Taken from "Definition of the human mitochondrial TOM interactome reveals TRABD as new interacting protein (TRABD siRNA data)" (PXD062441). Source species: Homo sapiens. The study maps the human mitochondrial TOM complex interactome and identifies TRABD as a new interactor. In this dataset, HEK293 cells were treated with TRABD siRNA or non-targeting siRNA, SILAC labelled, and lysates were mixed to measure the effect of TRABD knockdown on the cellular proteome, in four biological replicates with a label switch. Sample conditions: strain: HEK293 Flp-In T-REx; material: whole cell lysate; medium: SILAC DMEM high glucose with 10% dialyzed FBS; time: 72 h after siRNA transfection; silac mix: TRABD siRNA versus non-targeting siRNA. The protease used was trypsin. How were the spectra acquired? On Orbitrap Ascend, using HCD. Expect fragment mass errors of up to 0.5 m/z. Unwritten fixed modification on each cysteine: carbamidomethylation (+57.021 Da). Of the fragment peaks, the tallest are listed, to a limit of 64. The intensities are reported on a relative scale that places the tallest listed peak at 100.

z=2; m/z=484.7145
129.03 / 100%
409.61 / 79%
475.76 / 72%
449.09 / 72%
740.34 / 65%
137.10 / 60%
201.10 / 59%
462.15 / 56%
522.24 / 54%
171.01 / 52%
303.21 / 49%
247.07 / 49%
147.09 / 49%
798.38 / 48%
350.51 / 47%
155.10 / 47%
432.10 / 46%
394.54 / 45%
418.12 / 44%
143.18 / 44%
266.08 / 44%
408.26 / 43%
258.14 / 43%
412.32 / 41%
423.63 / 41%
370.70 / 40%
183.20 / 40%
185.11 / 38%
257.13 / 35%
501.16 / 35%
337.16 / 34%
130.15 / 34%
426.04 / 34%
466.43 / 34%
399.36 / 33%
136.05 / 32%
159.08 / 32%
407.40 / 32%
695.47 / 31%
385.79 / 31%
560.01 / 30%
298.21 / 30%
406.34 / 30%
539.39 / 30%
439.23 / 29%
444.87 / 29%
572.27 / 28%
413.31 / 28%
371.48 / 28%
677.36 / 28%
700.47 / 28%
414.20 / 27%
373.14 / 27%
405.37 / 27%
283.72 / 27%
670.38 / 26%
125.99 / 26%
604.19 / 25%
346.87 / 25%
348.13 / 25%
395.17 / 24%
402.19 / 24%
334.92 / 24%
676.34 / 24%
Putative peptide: EVSMDDHK[+8.0142]
Conf.: 70%
Neutral mass: 967.414 Da
What each peak is:
m/z 137.10: y1-H2O
m/z 155.10: y1
m/z 201.10: a2
m/z 298.21: b3-H2O
m/z 370.70: y6^2+
m/z 407.40: y3
m/z 475.76: prec-H2O^2+
m/z 522.24: y4
m/z 677.36: b6
m/z 740.34: y6